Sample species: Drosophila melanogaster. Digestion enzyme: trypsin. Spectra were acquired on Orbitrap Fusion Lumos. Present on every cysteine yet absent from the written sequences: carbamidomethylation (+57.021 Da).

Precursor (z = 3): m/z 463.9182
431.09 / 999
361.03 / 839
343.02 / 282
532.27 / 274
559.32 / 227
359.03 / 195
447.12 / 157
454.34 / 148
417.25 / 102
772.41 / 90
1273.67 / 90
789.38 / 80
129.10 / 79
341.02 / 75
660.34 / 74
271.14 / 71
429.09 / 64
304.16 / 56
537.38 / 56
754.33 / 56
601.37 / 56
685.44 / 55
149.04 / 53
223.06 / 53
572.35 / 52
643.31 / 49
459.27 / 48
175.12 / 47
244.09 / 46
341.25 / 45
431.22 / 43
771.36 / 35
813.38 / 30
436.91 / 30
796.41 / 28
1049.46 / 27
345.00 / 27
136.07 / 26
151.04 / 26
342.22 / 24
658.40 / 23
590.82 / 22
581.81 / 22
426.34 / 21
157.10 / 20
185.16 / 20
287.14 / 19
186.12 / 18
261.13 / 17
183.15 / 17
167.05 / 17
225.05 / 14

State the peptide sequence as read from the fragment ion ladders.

The precursor at m/z 463.9182 with charge 3+ has a neutral mass of 1388.733 Da.

Take water plus a proton (19.018) as the start and read the y series from the C-terminus:
y1 175.12: +156.10 = R
y2 304.16: +129.04 = E
y3 417.25: +113.09 = L/I
y4 532.27: +115.02 = D
y5 660.34: +128.07 = Q
y6 789.38: +129.04 = E
Step from the last y ion to MH+: 600.36 = a gap, not read here

From a start of one proton (1.007), the b ions read from the N-terminal end:
b 341.25: +340.24 = a gap, not read here
b 454.34: +113.09 = L/I
b 601.37: +147.03 = M(+15.99)

These steps get as far as [340.24]LM[Oxidation]EQDLER, leaving the gaps open. L = Leu or Ile.

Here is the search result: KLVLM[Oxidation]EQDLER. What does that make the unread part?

340.24 Da is KLV, whose residues add up to 340.247.
Whole peptide: calculated 1388.733 Da, measured 1388.733.

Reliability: confident, 99%
Ion assignments:
175.12 → y1
287.14 → y2-NH3
304.16 → y2
341.25 → b3
417.25 → y3
426.34 → a4
454.34 → b4
532.27 → y4
537.38 → b5-CH4SO
601.37 → b5
643.31 → y5-NH3
660.34 → y5
771.36 → y6-H2O
789.38 → y6